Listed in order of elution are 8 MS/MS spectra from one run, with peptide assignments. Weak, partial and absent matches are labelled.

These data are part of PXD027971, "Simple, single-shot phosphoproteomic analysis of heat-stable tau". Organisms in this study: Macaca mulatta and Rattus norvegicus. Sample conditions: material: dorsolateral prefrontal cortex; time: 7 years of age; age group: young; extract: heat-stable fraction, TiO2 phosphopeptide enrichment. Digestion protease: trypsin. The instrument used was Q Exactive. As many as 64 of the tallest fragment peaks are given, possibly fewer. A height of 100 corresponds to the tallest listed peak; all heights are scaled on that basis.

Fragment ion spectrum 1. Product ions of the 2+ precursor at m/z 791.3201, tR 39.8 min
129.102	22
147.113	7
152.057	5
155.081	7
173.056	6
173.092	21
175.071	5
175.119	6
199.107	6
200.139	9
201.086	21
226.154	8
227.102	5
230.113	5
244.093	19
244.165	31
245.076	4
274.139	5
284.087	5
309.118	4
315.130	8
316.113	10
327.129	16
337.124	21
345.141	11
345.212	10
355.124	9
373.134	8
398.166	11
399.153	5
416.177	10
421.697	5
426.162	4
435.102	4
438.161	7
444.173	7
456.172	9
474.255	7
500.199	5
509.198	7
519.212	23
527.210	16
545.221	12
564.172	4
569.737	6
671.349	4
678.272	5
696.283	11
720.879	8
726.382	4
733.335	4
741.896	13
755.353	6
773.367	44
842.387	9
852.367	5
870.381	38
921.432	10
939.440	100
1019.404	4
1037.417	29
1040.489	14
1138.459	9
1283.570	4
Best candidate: no confident match

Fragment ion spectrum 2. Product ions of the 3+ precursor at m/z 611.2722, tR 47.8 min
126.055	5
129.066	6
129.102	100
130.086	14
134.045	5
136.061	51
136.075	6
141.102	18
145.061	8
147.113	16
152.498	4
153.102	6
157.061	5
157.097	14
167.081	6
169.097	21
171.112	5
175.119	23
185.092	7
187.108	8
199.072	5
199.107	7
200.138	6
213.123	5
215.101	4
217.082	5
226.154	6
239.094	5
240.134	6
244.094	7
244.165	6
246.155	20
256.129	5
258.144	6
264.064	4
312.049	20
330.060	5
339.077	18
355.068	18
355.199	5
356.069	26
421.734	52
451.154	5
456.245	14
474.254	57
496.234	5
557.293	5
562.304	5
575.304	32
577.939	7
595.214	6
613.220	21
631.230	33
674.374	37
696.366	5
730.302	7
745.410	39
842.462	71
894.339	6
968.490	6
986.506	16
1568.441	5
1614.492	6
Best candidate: SS[+79.9663]SSSSSGVGSPAVTPTEK - unlikely, 30%; alternatively S[+79.9663]SSSSSSGVGSPAVTPTEK - unlikely, 15%; alternatively SSSSSS[+79.9663]SGVGSPAVTPTEK - unlikely, 10%; alternatively SSS[+79.9663]SSSSGVGSPAVTPTEK - unlikely, 10%; alternatively something else - unlikely, 35%
Positional isomers that this scan does not fully resolve.
Identified fragments (top candidate): 129.102 y1-H2O | 842.462 y8 | 474.254 y4 | 421.734 y8++ | 745.410 y7 | 674.374 y6 | 575.304 y5 | 986.506 y10 | 147.113 y1 | 456.245 y4-H2O | 130.086 y1-NH3 | 244.094 b3-H3PO4 | 258.144 y2-H2O | 557.293 y5-H2O | 157.061 b2-H3PO4 | 355.199 int SPAV | 256.129 int SPA

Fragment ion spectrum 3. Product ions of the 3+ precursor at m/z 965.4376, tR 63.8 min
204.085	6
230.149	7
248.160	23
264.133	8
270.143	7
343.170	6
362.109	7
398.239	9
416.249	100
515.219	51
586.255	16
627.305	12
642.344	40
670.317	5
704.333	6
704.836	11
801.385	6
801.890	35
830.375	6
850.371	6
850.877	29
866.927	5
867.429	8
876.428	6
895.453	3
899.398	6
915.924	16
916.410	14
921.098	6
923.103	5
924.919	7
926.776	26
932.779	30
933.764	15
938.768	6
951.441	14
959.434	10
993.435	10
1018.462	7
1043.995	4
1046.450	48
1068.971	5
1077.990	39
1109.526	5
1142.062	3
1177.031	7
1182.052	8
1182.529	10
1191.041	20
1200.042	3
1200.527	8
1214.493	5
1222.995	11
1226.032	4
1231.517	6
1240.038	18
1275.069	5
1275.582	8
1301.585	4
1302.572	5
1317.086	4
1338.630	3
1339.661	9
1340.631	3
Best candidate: RGEGDAPFSEPGTTNTQRPSS[+79.9663]PEPATK - probable, 85%; alternatively RGEGDAPFSEPGTTNTQRPS[+79.9663]SPEPATK - unlikely, 5%
Positional isomers that this scan does not fully resolve.
Identified fragments (top candidate): 416.249 y4 | 515.219 b5 | 1046.450 b10 | 642.344 y6 | 1077.990 b21-H3PO4++ | 932.779 precursor-H3PO4+++ | 248.160 y2 | 1191.041 b23-H3PO4++ | 1240.038 b23++ | 915.924 y17-H2O++ | 586.255 b6 | 951.441 b18++ | 916.410 y17-NH3++ | 993.435 y9 | 959.434 precursor-H2O+++ | 1182.529 b12-H2O | 398.239 y4-H2O | 1275.582 b25-H3PO4++ isotope | 1200.527 b12 | 230.149 y2-H2O | 1018.462 a10 | 924.919 y17++ | 270.143 int PAT | 899.398 b9-H2O | 1231.517 b23-NH3++ | 830.375 b8 | 343.170 b3 | 1275.069 b25-H3PO4++ | 1301.585 b13 | 895.453 y9-H3PO4

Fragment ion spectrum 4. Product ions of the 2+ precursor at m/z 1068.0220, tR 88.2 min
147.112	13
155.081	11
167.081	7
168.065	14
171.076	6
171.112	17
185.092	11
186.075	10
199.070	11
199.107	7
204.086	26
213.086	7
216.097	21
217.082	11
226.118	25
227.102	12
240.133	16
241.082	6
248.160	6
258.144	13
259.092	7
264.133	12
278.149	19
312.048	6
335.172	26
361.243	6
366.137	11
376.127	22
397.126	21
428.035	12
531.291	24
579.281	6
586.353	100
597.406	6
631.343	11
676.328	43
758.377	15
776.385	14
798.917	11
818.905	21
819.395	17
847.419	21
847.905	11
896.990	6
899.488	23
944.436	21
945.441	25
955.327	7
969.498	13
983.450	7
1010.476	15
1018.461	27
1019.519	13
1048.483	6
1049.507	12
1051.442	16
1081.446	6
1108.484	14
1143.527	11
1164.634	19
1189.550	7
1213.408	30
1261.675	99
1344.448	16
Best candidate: GTSPVGPPT[+79.9663]PPPAPTDPQLTK - likely, 80%; alternatively GTS[+79.9663]PVGPPTPPPAPTDPQLTK - unlikely, 5%
Positional isomers that this scan does not fully resolve.
Identified fragments (top candidate): 586.353 y5 | 1261.675 y12 | 899.488 y8 | 376.127 int PPT[+79.9663] | 847.419 y16++ | 818.905 y15++ | 1164.634 y11 | 776.385 b9-H3PO4 | 147.112 y1 | 631.343 y12++ | 361.243 y3 | 248.160 y2

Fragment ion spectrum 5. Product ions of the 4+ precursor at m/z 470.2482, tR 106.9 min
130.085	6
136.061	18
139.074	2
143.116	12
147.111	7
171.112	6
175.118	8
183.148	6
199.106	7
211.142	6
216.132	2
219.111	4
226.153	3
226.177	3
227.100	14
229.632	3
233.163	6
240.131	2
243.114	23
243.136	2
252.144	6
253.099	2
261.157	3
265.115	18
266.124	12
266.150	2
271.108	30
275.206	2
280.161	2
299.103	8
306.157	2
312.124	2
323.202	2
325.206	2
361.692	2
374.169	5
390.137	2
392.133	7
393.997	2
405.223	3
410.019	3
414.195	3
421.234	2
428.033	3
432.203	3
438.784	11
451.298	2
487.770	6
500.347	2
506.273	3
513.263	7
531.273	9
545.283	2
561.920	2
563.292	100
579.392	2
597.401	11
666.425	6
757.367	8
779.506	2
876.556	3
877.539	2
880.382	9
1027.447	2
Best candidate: no reliable match

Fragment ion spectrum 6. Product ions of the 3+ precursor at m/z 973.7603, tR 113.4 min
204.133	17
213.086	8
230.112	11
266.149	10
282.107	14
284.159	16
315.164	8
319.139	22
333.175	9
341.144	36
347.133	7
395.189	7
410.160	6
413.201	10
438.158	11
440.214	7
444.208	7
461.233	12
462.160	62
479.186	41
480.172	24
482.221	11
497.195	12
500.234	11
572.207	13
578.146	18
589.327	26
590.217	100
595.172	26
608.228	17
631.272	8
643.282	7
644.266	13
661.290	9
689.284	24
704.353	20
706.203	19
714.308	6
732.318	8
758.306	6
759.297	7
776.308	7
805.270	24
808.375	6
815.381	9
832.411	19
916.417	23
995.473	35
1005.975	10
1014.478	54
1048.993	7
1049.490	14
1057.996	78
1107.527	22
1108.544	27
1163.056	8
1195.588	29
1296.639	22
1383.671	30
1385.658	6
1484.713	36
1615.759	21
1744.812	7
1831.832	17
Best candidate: [-17.0265]-QSS[+79.9663]PDQVSPVSEMTSTSLYQDKQEGK - likely, 70%; alternatively [-17.0265]-QS[+79.9663]SPDQVSPVSEMTSTSLYQDKQEGK - unlikely, 25%
Positional isomers that this scan does not fully resolve.
Identified fragments (top candidate): 1057.996 y19++ | 1014.478 y18++ | 1484.713 y13 | 341.144 int PDQ | 995.473 y8 | 1383.671 y12 | 1195.588 y10 | 589.327 y5 | 480.172 b5-H3PO4 | 805.270 b7 | 916.417 y16++ | 1296.639 y11 | 1107.527 y20++ | 1615.759 y14 | 704.353 y6 | 706.203 b6 | 832.411 y7 | 578.146 b5 | 204.133 y2 | 608.228 b6-H3PO4 | 1831.832 y16 | 284.159 int VSP | 1049.490 y19-H2O++ isotope | 461.233 y4 | 266.149 int VSP-H2O | 413.201 int PVSE | 333.175 y3 | 815.381 y7-NH3 | 315.164 y3-H2O | 213.086 int PD | 444.208 y4-NH3 | 440.214 int PDQV | 1048.993 y19-H2O++ | 808.375 y14++

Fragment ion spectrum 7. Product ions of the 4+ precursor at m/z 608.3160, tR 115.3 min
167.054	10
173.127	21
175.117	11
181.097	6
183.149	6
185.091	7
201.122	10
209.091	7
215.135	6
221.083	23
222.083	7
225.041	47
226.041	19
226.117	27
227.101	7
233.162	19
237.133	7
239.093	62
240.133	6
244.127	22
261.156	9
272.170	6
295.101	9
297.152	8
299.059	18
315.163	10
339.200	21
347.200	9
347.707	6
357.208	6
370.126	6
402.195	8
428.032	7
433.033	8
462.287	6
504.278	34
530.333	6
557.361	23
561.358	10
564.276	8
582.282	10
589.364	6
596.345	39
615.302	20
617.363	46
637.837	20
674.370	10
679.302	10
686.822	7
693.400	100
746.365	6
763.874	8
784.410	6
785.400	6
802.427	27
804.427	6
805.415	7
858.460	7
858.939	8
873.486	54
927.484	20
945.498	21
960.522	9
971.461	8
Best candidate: DKIFLPSGSLADKSPT[+79.9663]PPNLPR - probable, 90%; alternatively DKIFLPSGSLADKS[+79.9663]PTPPNLPR - unlikely, 5%
Positional isomers that this scan does not fully resolve.
Identified fragments (top candidate): 693.400 y6 | 873.486 y8-H3PO4 | 617.363 b5 | 596.345 y5 | 504.278 b4 | 226.117 b2-H2O | 244.127 b2 | 173.127 int SL-CO | 339.200 b3-H2O | 945.498 b9 | 637.837 y12-H3PO4++ | 927.484 b9-H2O | 233.162 int IF-CO | 175.117 y1 | 315.163 int ADK | 201.122 int SL | 261.156 int IF | 347.200 y6++ | 960.522 y9-H3PO4 | 971.461 y8 | 402.195 int ADKS | 686.822 y12++ | 185.091 int PS | 858.460 b8 | 227.101 b2-NH3 | 357.208 b3 | 272.170 y2 | 784.410 b7-NH3 | 589.364 a5

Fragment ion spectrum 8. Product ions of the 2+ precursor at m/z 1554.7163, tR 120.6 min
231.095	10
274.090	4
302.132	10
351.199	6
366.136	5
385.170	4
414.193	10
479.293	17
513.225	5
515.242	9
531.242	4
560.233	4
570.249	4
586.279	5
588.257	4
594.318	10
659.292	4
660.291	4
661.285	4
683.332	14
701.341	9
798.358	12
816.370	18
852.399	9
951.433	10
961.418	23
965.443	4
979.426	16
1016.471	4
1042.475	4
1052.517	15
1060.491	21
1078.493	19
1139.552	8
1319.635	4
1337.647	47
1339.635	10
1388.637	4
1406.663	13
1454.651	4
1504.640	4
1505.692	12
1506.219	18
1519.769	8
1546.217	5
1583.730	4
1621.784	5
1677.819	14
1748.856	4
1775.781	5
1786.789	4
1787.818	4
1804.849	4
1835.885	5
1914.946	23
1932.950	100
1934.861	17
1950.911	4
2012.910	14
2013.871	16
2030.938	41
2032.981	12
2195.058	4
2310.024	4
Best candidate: TEATQGLDYVPSAGTIS[+79.9663]PTSSLEEDKGFK - confident, 99%
Identified fragments: 1932.950 y19-H3PO4 | 1337.647 y12 | 961.418 b9-H2O | 1060.491 b10-H2O | 1078.493 b10 | 816.370 b8 | 479.293 y4 | 979.426 b9 | 2013.871 y19-NH3 | 1052.517 y9 | 1677.819 y16-H3PO4 | 2012.910 y19-H2O | 683.332 b7-H2O | 1406.663 y13-H3PO4 | 798.358 b8-H2O | 414.193 int QGLD | 302.132 b3 | 231.095 b2 | 594.318 y5 | 951.433 a9 | 701.341 b7 | 852.399 y7 | 1139.552 y10 | 351.199 y3 | 1775.781 y16 | 1835.885 y18-H3PO4 | 513.225 b5-H2O | 1748.856 y17-H3PO4 | 385.170 b4-H2O | 531.242 b5 | 2195.058 y21-H3PO4 | 570.249 b6-H2O | 1504.640 y13 | 1319.635 y12-H2O | 588.257 b6